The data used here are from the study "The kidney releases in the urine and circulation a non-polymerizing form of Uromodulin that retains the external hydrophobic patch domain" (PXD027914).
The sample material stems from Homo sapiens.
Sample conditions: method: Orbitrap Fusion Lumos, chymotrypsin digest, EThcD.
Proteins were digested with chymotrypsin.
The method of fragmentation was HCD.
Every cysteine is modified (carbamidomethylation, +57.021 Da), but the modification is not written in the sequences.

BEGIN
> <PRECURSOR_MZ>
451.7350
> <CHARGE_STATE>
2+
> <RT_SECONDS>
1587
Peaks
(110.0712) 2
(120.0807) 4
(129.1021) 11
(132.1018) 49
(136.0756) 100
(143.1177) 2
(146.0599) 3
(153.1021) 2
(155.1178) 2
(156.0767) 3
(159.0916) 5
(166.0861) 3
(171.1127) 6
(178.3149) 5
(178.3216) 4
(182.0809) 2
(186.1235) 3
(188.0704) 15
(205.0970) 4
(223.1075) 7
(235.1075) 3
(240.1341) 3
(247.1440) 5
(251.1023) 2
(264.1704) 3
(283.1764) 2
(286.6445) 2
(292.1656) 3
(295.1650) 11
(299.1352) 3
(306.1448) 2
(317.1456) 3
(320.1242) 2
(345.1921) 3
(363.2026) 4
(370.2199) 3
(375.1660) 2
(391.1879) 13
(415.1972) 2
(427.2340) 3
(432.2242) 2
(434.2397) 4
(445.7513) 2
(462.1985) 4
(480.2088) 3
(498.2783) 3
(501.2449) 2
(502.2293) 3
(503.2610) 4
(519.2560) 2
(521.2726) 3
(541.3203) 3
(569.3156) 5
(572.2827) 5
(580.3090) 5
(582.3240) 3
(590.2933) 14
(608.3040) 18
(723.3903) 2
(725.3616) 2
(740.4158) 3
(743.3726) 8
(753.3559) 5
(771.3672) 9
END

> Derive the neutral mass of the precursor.
901.455 Da, which is the difference m/z − 1.00728 multiplied by 2.

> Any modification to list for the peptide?
No.

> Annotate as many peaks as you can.
132.1018 -> y1 +L; 295.1650 -> y2 +Y; 292.1656 -> b2 +KY; 363.2026 -> b3 +A; 434.2397 -> b4 +A; 521.2726 -> b5 +S; 608.3040 -> b6 +S; 771.3672 -> b7 +Y; 345.1921 -> b3-H2O; 503.2610 -> b5-H2O; 590.2933 -> b6-H2O; 753.3559 -> b7-H2O; 264.1704 -> a2; 580.3090 -> a6; 743.3726 -> a7; 223.1075 -> internal-SY-CO; 235.1075 -> internal-YA; 251.1023 -> internal-SY; 306.1448 -> internal-YAA; 317.1456 -> internal-AASS; 136.0756 -> immonium Y

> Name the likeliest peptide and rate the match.
KYAASSYL [high, 99%]

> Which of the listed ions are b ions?
b2, b3, b4, b5, b6 and b7.

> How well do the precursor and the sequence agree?
Calculated m/z: 451.7345; error: +1.0 ppm.

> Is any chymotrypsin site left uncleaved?
2, on the C-terminal side of Y2 and Y7.